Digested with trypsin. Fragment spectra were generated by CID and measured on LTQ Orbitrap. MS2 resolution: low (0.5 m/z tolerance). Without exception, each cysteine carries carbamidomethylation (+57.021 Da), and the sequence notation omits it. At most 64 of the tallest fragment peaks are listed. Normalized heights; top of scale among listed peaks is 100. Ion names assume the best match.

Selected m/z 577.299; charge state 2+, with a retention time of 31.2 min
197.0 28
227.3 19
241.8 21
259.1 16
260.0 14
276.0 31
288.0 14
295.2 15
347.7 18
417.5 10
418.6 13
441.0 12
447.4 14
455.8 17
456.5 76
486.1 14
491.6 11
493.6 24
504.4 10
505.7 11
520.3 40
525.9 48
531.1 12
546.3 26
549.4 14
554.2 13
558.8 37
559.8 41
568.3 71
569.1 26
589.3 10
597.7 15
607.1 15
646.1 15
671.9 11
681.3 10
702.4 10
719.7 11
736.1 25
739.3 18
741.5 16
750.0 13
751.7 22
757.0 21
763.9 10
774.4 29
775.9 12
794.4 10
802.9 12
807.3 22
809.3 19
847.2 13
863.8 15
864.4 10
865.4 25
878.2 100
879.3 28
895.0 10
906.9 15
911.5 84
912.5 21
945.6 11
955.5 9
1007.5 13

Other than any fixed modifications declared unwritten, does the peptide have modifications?
No.

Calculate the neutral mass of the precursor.
With 1.00728 as the proton mass, (m/z − 1.00728) × 2 = 1152.583 Da.

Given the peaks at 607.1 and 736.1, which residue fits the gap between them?
The gap is 129.0, which matches glutamate (E), residue mass 129.0.

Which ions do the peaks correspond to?
607.1,y5
736.1,y6 +E
807.3,y7 +A
878.2,y8 +A
276.0,b2 +FQ
1007.5,b9
568.3,p-H2O++
879.3,y8 isotope

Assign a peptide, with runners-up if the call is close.
FQAAEEALFK
Reliability: 95%

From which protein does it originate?
Uncharacterized protein (Amuc_0126, B2ULS6), residues 684 to 693.

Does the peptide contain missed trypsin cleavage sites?
Missed sites: 0.

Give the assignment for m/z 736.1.
What appears at m/z 736.1 is y6, namely the last 6 residues (EEALFK), charge 1+.